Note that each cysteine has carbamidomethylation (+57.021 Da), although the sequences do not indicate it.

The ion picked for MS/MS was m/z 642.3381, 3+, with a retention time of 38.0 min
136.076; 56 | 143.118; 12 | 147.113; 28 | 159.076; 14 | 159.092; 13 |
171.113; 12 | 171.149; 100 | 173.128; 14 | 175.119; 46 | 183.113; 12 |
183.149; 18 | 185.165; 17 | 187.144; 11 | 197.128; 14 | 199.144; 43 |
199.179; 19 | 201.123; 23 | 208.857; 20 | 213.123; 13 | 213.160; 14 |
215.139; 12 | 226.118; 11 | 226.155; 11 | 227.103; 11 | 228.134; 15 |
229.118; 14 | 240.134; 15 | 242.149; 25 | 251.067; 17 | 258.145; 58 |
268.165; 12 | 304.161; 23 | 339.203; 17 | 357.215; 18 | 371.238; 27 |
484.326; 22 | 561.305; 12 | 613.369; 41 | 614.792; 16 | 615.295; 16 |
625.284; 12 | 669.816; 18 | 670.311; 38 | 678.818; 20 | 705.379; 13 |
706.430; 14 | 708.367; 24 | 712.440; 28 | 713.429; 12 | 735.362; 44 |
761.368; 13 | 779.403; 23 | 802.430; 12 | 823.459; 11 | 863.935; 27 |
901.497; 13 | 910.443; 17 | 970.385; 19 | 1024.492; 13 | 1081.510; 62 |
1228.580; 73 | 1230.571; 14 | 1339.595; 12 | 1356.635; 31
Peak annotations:
143.118 int AV-CO
159.076 int SA
171.113 int AV
171.149 a2
175.119 y1
185.165 int VL-CO
199.144 b2
213.160 int VL
240.134 int KE-H2O
242.149 int LQ
258.145 int KE
268.165 b3-H2O
304.161 y2
339.203 b4-H2O
357.215 b4
561.305 y4
614.792 y10 2+
615.295 y10 2+ isotope
669.816 y11-H2O 2+
670.311 y11-NH3 2+
678.818 y11 2+
708.367 y5
735.362 y12 2+
779.403 y6
863.935 y15 2+
910.443 y7
1024.492 y8
1081.510 y9
1228.580 y10
1339.595 y11-NH3
1356.635 y11
Sequences that fit: {"VVSAVLQFGNMAFKEER": 0.99}
Elemental formula: C86H137N23O25S | Bonds covered: 13 of 16 | Precursor neutral mass: 1923.992 Da | Residues the ladder does not order: S3-A4, K14-E15

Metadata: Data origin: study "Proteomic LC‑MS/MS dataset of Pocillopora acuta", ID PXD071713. The sample material stems from Pocillopora acuta. Digestion of the proteins employed trypsin. The peptide ions were fragmented by HCD; the mass spectrometer was Q Exactive HF.